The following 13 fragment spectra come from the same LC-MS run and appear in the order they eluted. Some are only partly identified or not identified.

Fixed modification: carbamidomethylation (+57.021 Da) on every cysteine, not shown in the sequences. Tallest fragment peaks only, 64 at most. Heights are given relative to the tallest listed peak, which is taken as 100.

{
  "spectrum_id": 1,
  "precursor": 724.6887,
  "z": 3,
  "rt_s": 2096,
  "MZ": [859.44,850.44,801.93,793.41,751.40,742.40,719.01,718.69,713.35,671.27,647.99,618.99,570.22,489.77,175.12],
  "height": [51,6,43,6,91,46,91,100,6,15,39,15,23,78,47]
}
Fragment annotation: 175.12 is y1, 489.77 is y8^2+, 751.40 is y13^2+, 801.93 is y14^2+, 859.44 is y15^2+, 618.99 is y16^3+, 647.99 is y17^3+, 570.22 is b5, 671.27 is b6, 742.40 is y13-H2O^2+, 793.41 is y14-NH3^2+, 850.44 is y15-H2O^2+, 718.69 is parent-H2O^3+, 719.01 is parent-NH3^3+
Best hit: TESHDTPITPDGEARPHRR
How sure: 0.90
Other candidates: nothing close
Monoisotopic mass: 2171.0468 Da
Bond coverage: 7 of 18
Protein's organism: Pseudomonas putida
Measured neutral mass: 2171.044 Da

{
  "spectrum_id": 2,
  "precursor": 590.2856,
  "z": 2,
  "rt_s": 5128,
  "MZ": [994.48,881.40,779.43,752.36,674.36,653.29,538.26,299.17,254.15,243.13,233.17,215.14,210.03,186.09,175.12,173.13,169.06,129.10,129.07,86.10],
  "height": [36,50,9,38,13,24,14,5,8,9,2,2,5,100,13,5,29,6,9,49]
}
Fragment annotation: 175.12 is y1, 538.26 is y4, 653.29 is y5, 752.36 is y6, 881.40 is y7, 994.48 is y8, 186.09 is b2, 299.17 is b3, 169.06 is b2-NH3, 215.14 is int IE-CO, 243.13 is int IE, 86.10 is imm L/I
Best hit: GQIEVDEAYR
How sure: 0.99
Other candidates: nothing close
Monoisotopic mass: 1178.5568 Da
Bond coverage: 6 of 9
Protein's organism: Pseudomonas putida
Measured neutral mass: 1178.557 Da

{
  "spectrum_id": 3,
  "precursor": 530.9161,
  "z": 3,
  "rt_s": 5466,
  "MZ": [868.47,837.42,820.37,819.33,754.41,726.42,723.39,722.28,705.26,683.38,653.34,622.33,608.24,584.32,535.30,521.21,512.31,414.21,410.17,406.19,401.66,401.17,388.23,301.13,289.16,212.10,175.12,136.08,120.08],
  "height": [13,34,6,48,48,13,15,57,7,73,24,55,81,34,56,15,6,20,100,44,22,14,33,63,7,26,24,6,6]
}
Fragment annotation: 175.12 is y1, 406.19 is y3, 521.21 is y4, 608.24 is y5, 722.28 is y6, 410.17 is y7^2+, 301.13 is b2, 414.21 is b3, 584.32 is b5, 705.26 is y6-NH3, 401.17 is y7-H2O^2+, 401.66 is y7-NH3^2+, 653.34 is b6-H2O, 212.10 is int PN, 136.08 is imm Y
Best hit: YHLGLSTPNSDACR
How sure: 0.99
Other candidates: nothing close
Monoisotopic mass: 1589.7256 Da
Bond coverage: 9 of 13
Protein's organism: Pseudomonas putida
Measured neutral mass: 1589.726 Da

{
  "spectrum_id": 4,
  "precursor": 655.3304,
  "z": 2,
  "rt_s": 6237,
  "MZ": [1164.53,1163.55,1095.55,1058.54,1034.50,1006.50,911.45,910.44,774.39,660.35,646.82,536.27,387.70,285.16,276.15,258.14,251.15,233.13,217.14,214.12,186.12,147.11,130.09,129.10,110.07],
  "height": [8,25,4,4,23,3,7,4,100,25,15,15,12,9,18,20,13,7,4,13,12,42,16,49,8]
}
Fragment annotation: 147.11 is y1, 276.15 is y2, 536.27 is y4, 660.35 is b5, 774.39 is b6, 387.70 is b6^2+, 1034.50 is b8, 1163.55 is b9, 129.10 is y1-H2O, 130.09 is y1-NH3, 258.14 is y2-H2O, 646.82 is parent-NH3^2+
Best hit: RFNIENPYEK
How sure: 0.99
Other candidates: nothing close
Monoisotopic mass: 1308.6463 Da
Bond coverage: 4 of 9
Protein's organism: Pseudomonas putida
Measured neutral mass: 1308.646 Da

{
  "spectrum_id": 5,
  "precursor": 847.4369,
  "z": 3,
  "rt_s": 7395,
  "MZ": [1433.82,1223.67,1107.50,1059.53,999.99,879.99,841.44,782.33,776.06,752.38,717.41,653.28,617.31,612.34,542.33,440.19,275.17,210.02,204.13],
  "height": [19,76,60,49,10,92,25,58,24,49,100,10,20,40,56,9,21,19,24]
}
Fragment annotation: 204.13 is y2, 275.17 is y3, 542.33 is y6, 1223.67 is y12, 612.34 is y12^2+, 1433.82 is y14, 717.41 is y14^2+, 879.99 is y17^2+, 1059.53 is y20^2+, 752.38 is y21^3+, 776.06 is y22^3+, 653.28 is b6, 782.33 is b7, 440.19 is b8^2+, 1107.50 is b10, 999.99 is b18^2+, 841.44 is parent-H2O^3+
Best hit: LTAHDDEPVEPLPGERLEPGLAGK
How sure: 0.90
Other candidates: nothing close
Monoisotopic mass: 2539.2918 Da
Bond coverage: 11 of 23
Protein's organism: Pseudomonas putida
Measured neutral mass: 2539.289 Da

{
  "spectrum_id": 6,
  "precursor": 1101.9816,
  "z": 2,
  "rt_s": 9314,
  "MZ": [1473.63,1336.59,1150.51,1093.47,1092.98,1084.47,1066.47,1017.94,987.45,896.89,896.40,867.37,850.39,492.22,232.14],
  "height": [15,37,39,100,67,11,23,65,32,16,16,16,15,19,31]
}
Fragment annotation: 232.14 is y2, 492.22 is y4, 850.39 is y7, 987.45 is y8, 1150.51 is y9, 1336.59 is y10, 1473.63 is y11, 896.40 is y14^2+, 1017.94 is y17^2+, 1066.47 is y18^2+, 867.37 is b9, 1092.98 is parent-H2O^2+, 1093.47 is parent-NH3^2+
Best hit: APGGEGFNHWYHCVVMEGR
How sure: 0.99
Other candidates: nothing close
Monoisotopic mass: 2201.9524 Da
Bond coverage: 10 of 18
Protein's organism: Pseudomonas putida
Measured neutral mass: 2201.949 Da

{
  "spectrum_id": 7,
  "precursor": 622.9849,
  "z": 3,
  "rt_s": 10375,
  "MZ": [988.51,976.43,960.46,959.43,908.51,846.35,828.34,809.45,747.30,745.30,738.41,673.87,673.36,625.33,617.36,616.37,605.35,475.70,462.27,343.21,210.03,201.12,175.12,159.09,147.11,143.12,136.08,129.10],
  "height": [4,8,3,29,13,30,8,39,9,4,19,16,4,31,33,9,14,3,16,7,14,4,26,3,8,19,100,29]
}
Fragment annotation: 175.12 is y1, 462.27 is y4, 625.33 is y5, 738.41 is y6, 809.45 is y7, 908.51 is y8, 745.30 is b7, 846.35 is b8, 959.43 is b9, 828.34 is b8-H2O, 201.12 is int VT, 136.08 is imm Y
Best hit: RSADEADTLVALYSVTR
How sure: 0.90
Other candidates: nothing close
Monoisotopic mass: 1865.9483 Da
Bond coverage: 8 of 16
Protein's organism: Pseudomonas putida
Measured neutral mass: 1865.933 Da

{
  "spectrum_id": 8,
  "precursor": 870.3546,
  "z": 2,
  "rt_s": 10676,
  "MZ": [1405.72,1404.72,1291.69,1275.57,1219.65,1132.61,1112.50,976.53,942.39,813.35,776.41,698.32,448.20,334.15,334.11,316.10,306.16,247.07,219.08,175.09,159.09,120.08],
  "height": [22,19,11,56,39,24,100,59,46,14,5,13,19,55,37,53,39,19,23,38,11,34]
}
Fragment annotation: 698.32 is y5, 813.35 is y6, 942.39 is y7, 1112.50 is y9, 1275.57 is y10, 247.07 is b2, 334.11 is b3, 316.10 is b3-H2O, 219.08 is a2
Best hit: DMSMYGLEDYTCVR
How sure: 0.99
Other candidates: nothing close
Monoisotopic mass: 1738.7001 Da
Bond coverage: 7 of 13
Protein's organism: Pseudomonas putida
Measured neutral mass: 1738.695 Da

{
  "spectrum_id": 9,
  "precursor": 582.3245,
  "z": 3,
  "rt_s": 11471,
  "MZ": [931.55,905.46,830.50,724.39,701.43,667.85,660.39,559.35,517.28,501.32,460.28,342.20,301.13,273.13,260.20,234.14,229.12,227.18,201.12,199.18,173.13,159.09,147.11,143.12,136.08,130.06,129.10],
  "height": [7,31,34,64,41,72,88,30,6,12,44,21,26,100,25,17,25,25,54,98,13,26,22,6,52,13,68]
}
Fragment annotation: 147.11 is y1, 260.20 is y2, 460.28 is y4, 559.35 is y5, 660.39 is y6, 830.50 is y8, 931.55 is y9, 227.18 is b2, 342.20 is b3, 129.10 is y1-H2O, 199.18 is a2
Best hit: LIDLETETGLTVAEIK
How sure: 0.99
Other candidates: nothing close
Monoisotopic mass: 1743.9506 Da
Bond coverage: 9 of 15
Measured neutral mass: 1743.952 Da

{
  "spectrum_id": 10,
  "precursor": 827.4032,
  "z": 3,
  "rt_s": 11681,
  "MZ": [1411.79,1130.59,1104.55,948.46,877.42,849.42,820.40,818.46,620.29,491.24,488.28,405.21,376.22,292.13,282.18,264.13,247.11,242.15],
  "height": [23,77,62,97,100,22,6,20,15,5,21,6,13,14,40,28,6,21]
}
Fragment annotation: 376.22 is y3, 491.24 is y4, 620.29 is y5, 820.40 is y7, 877.42 is y8, 948.46 is y9, 1104.55 is y11, 292.13 is b2, 405.21 is b3, 264.13 is a2
Best hit: QYLGYFDKDFVGVAGSIEDTQK
How sure: 0.65
Other candidates: QYLGYFDKDFVGVAGSLEDTQK [0.25]
Measured neutral mass: 2479.188 Da

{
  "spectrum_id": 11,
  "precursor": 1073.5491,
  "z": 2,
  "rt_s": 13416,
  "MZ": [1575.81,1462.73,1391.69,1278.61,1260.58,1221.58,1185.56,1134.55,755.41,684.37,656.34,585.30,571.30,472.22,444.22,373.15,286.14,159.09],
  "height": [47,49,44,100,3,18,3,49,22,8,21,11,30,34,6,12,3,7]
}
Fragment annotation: 1134.55 is y10, 1221.58 is y11, 1278.61 is y12, 1391.69 is y13, 1462.73 is y14, 286.14 is b3, 472.22 is b4, 684.37 is b6, 755.41 is b7, 1260.58 is y12-H2O, 444.22 is a4, 373.15 is int GEW, 159.09 is imm W
Best hit: VGEWVLAIGSPFGFDHSVTK
How sure: 0.90
Other candidates: nothing close
Monoisotopic mass: 2145.0895 Da
Bond coverage: 7 of 19
Protein's organism: Pseudomonas putida
Measured neutral mass: 2145.084 Da

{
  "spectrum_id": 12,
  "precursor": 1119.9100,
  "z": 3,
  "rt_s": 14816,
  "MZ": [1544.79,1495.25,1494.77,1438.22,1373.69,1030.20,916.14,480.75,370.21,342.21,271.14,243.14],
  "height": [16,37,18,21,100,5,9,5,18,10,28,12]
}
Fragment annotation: 480.75 is y8^2+, 1373.69 is y24^2+, 1438.22 is y25^2+, 1494.77 is y26^2+, 271.14 is b4, 370.21 is b5, 243.14 is a4, 342.21 is a5
Best hit: GGGVVLEPIMKVEVVTPEDYLGDVMGDLNRR
How sure: 0.60
Other candidates: anything else [0.40]
Measured neutral mass: 3356.708 Da

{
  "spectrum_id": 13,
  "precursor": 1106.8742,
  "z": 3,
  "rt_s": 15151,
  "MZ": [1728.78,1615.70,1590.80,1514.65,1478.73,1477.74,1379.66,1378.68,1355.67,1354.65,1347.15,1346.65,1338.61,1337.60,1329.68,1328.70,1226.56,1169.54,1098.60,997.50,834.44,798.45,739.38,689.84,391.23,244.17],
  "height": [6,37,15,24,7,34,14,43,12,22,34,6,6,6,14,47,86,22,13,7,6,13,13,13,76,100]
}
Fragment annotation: 244.17 is y2, 391.23 is y3, 834.44 is y7, 997.50 is y8, 1169.54 is y10, 1226.56 is y11, 1354.65 is y12, 1514.65 is y13, 1615.70 is y14, 1728.78 is y15, 1378.68 is b12, 689.84 is b12^2+, 1477.74 is b13, 739.38 is b13^2+, 1590.80 is b14, 1337.60 is y12-NH3, 1338.61 is y12-NH3 13C
Best hit: DAYSIEELKTLDVILTCQGGDYTNEVFPK
How sure: 0.90
Other candidates: nothing close
Monoisotopic mass: 3317.6013 Da
Bond coverage: 12 of 28
Protein's organism: Pseudomonas putida
Measured neutral mass: 3317.601 Da

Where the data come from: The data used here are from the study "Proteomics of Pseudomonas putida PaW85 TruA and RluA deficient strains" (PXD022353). Sampled organism(s): Pseudomonas putida KT2440. Recorded for this sample: strain: PaW85 (KT2440 isogenic); material: whole cells; genotype: truA deletion; medium: M9 glucose + casamino acids; time: mid-log phase. The sample was digested using trypsin. Mass spectrometer: LTQ Orbitrap XL.